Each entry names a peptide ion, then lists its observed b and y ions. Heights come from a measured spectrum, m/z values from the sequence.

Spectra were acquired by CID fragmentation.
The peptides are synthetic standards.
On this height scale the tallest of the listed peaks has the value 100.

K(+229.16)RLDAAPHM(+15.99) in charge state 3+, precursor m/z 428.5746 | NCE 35
productMz 166.053 intensity 5 id y1
productMz 371.742 intensity 11 id b4²⁺
productMz 400.165 intensity 3 id y3
productMz 407.261 intensity 100 id b5²⁺
productMz 442.779 intensity 12 id b6²⁺
productMz 491.306 intensity 10 id b7²⁺
productMz 542.239 intensity 2 id y5
productMz 559.835 intensity 26 id b8²⁺

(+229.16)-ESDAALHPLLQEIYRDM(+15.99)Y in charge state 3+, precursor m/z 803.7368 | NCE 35
productMz 329.117 intensity 3 id y2
productMz 359.213 intensity 3 id b1
productMz 444.144 intensity 3 id y3
productMz 446.245 intensity 3 id b2
productMz 477.248 intensity 79 id b7²⁺
productMz 525.775 intensity 8 id b8²⁺
productMz 561.272 intensity 37 id b3
productMz 582.317 intensity 47 id b9²⁺
productMz 600.245 intensity 18 id y4
productMz 623.792 intensity 5 id y9²⁺
productMz 632.309 intensity 8 id b4
productMz 638.859 intensity 68 id b10²⁺
productMz 680.334 intensity 3 id y10²⁺
productMz 703.346 intensity 100 id b5
productMz 728.861 intensity 53 id y11²⁺
productMz 763.308 intensity 29 id y5
productMz 767.409 intensity 39 id b12²⁺
productMz 797.390 intensity 5 id y12²⁺
productMz 816.430 intensity 97 id b6
productMz 823.951 intensity 26 id b13²⁺
productMz 853.932 intensity 5 id y13²⁺
productMz 876.392 intensity 18 id y6
productMz 889.451 intensity 3 id y14²⁺
productMz 905.483 intensity 21 id b14²⁺
productMz 924.969 intensity 39 id y15²⁺
productMz 953.489 intensity 66 id b7
productMz 983.533 intensity 18 id b15²⁺
productMz 1005.435 intensity 21 id y7
productMz 1025.999 intensity 8 id y17²⁺
productMz 1041.047 intensity 8 id b16²⁺
productMz 1114.565 intensity 3 id b17²⁺
productMz 1133.493 intensity 29 id y8
productMz 1246.577 intensity 21 id y9
productMz 1359.661 intensity 5 id y10
productMz 1456.714 intensity 50 id y11

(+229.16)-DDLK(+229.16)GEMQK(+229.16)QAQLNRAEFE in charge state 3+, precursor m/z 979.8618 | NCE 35
productMz 345.197 intensity 22 id b1
productMz 460.224 intensity 37 id b2
productMz 465.787 intensity 1 id b4²⁺
productMz 494.297 intensity 1 id b5²⁺
productMz 558.819 intensity 15 id b6²⁺
productMz 573.308 intensity 6 id b3
productMz 624.339 intensity 4 id b7²⁺
productMz 651.310 intensity 9 id y5
productMz 688.368 intensity 7 id b8²⁺
productMz 765.353 intensity 15 id y6
productMz 781.928 intensity 12 id y11²⁺
productMz 845.957 intensity 12 id y12²⁺
productMz 866.997 intensity 30 id b9²⁺
productMz 878.437 intensity 16 id y7
productMz 911.478 intensity 36 id y13²⁺
productMz 930.566 intensity 97 id b4
productMz 966.545 intensity 7 id b11²⁺
productMz 987.588 intensity 4 id b5
productMz 1004.510 intensity 18 id y15²⁺
productMz 1006.495 intensity 12 id y8
productMz 1030.574 intensity 25 id b12²⁺
productMz 1077.532 intensity 28 id y9
productMz 1087.116 intensity 12 id b13²⁺
productMz 1116.630 intensity 24 id b6
productMz 1144.138 intensity 13 id b14²⁺
productMz 1183.139 intensity 12 id y16²⁺
productMz 1205.591 intensity 16 id y10
productMz 1222.188 intensity 4 id b15²⁺
productMz 1239.681 intensity 100 id y17²⁺
productMz 1247.671 intensity 7 id b7
productMz 1257.707 intensity 1 id b16²⁺
productMz 1297.194 intensity 43 id y18²⁺
productMz 1322.228 intensity 6 id b17²⁺
productMz 1375.729 intensity 10 id b8
productMz 1562.849 intensity 4 id y11
productMz 1690.907 intensity 1 id y12
productMz 1821.948 intensity 4 id y13

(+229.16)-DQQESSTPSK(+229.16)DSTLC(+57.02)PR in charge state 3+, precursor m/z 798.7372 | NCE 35
productMz 272.172 intensity 3 id y2
productMz 273.147 intensity 3 id y4²⁺
productMz 345.197 intensity 15 id b1
productMz 432.202 intensity 4 id y3
productMz 473.256 intensity 9 id b2
productMz 545.286 intensity 4 id y4
productMz 601.314 intensity 11 id b3
productMz 603.329 intensity 3 id y8²⁺
productMz 646.334 intensity 6 id y5
productMz 646.845 intensity 1 id y9²⁺
productMz 695.372 intensity 43 id y10²⁺
productMz 730.357 intensity 22 id b4
productMz 733.366 intensity 72 id y6
productMz 745.895 intensity 10 id y11²⁺
productMz 773.909 intensity 10 id b10²⁺
productMz 817.389 intensity 8 id b5
productMz 831.423 intensity 100 id b11²⁺
productMz 832.927 intensity 33 id y13²⁺
productMz 848.393 intensity 8 id y7
productMz 874.939 intensity 4 id b12²⁺
productMz 897.449 intensity 11 id y14²⁺
productMz 904.421 intensity 9 id b6
productMz 925.463 intensity 10 id b13²⁺
productMz 961.478 intensity 7 id y15²⁺
productMz 982.005 intensity 15 id b14²⁺
productMz 1005.469 intensity 12 id b7
productMz 1025.507 intensity 20 id y16²⁺
productMz 1062.020 intensity 13 id b15²⁺
productMz 1102.521 intensity 3 id b8
productMz 1110.546 intensity 16 id b16²⁺
productMz 1189.553 intensity 2 id b9
productMz 1292.683 intensity 2 id y9
productMz 1389.736 intensity 7 id y10

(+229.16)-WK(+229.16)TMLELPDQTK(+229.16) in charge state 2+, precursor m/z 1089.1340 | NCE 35
productMz 376.276 intensity 17 id y1
productMz 416.250 intensity 4 id b1
productMz 477.323 intensity 11 id y2
productMz 586.840 intensity 15 id y8²⁺
productMz 605.382 intensity 91 id y3
productMz 624.365 intensity 9 id b6²⁺
productMz 680.907 intensity 11 id b7²⁺
productMz 720.409 intensity 9 id y4
productMz 729.433 intensity 2 id b8²⁺
productMz 773.507 intensity 26 id b2
productMz 786.947 intensity 13 id b9²⁺
productMz 817.462 intensity 100 id y5
productMz 850.976 intensity 2 id b10²⁺
productMz 874.555 intensity 15 id b3
productMz 881.513 intensity 20 id y11²⁺
productMz 901.500 intensity 4 id b11²⁺
productMz 930.546 intensity 57 id y6
productMz 1005.596 intensity 24 id b4
productMz 1059.588 intensity 22 id y7
productMz 1118.680 intensity 24 id b5
productMz 1172.672 intensity 17 id y8
productMz 1247.722 intensity 100 id b6
productMz 1303.713 intensity 15 id y9
productMz 1360.806 intensity 89 id b7
productMz 1404.761 intensity 24 id y10
productMz 1457.859 intensity 2 id b8
productMz 1572.886 intensity 89 id b9
productMz 1700.945 intensity 7 id b10
productMz 1762.018 intensity 7 id y11
productMz 1801.992 intensity 4 id b11